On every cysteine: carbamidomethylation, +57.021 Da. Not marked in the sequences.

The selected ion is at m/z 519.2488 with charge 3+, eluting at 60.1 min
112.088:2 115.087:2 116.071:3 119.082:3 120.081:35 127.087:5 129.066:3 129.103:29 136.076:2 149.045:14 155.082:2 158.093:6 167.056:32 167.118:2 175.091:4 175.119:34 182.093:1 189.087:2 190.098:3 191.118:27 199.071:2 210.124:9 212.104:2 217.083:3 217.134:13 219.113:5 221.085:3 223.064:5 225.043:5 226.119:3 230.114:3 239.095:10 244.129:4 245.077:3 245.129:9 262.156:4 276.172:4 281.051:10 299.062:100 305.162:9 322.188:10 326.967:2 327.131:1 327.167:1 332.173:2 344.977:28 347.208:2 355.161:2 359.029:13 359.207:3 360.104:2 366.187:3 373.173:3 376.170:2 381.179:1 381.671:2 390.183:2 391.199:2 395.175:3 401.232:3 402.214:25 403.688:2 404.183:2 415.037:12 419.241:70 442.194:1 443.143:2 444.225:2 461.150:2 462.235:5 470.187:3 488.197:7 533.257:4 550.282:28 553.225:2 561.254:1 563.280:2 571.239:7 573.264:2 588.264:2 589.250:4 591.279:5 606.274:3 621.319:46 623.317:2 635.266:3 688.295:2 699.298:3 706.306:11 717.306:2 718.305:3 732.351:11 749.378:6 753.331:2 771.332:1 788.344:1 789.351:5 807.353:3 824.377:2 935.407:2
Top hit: AFKDEDTQAMPFR (99%)
Modifications: none; Theoretical neutral mass: 1554.7137 Da; Precursor mass error: +7.0 ppm; Bond coverage: 11 of 12; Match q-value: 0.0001; Species: Gallus gallus
What each peak is: imm. R-NH3 112.09; imm. F 120.08; y1-NH3+ 158.09; y1+ 175.12; int(DT-CO) 189.09; a2+ 191.12; int(DT-H2O) 199.07; y3++ 210.12; int(TQ-H2O) 212.10; int(DT) 217.08; int(PF-CO) 217.13; b2+ 219.11; int(TQ) 230.11; int(KD) 244.13; int(DE) 245.08; int(PF) 245.13; int(FK) 276.17; y2-NH3+ 305.16; y2+ 322.19; b3+ 347.21; int(KDE-H2O) 355.16; int(DED) 360.10; int(KDE) 373.17; int(MPF) 376.17; int(FKD) 391.20; b7-H2O++ 395.18; y3-H2O+ 401.23; y3-NH3+ 402.21; b7++ 404.18; y3+ 419.24; b4-H2O+ 444.23; int(DEDT) 461.15; b4+ 462.24; int(KDED) 488.20; y4-NH3+ 533.26; y4+ 550.28; a5+ 563.28; b5-H2O+ 573.26; b5+ 591.28; y5+ 621.32; b6-H2O+ 688.30; b6+ 706.31; y6-NH3+ 732.35; y6+ 749.38; b7+ 807.35; b8+ 935.41

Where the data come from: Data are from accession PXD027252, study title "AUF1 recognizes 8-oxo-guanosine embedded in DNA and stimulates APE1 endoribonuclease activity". Organism of origin: Homo sapiens. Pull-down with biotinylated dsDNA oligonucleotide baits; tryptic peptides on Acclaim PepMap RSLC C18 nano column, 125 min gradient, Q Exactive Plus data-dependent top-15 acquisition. The protease used was trypsin. Fragmentation was done with HCD.